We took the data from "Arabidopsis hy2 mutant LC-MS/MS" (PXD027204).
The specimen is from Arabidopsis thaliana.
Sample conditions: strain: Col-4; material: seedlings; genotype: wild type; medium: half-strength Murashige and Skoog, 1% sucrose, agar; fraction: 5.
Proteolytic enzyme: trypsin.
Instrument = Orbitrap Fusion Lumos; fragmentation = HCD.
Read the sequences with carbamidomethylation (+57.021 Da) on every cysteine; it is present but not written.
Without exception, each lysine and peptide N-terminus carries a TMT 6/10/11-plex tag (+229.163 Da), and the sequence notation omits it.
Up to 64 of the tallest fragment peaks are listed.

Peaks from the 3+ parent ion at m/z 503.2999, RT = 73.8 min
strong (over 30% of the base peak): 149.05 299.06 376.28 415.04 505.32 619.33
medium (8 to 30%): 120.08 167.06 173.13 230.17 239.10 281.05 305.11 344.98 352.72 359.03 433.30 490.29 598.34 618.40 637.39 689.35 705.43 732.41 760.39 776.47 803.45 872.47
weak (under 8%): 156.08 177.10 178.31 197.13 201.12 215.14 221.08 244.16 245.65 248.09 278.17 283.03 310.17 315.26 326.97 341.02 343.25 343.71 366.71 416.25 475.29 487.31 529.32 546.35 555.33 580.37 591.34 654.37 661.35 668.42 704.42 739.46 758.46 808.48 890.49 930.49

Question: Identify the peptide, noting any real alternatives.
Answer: IM(ox)EIASLEK (confidence 0.99)

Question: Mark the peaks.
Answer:
mz,ion
230.17,tag ion
244.16,y2-H2O^2+
315.26,a1
343.25,b1
376.28,y1
487.31,y2-H2O
490.29,b2
505.32,y2
555.33,b3-CH4SO
591.34,a3
618.40,y3
619.33,b3
668.42,b4-CH4SO
704.42,a4
705.43,y4
732.41,b4
739.46,b5-CH4SO
758.46,y5-H2O
776.47,y5
803.45,b5
872.47,b6-H2O
890.49,b6
Probably mixed in: LADCAIGFGK [z=3] - y2 433.30, b3 529.32, y3 580.37, y4 637.39, b4 689.35, b5 760.39, b7 930.49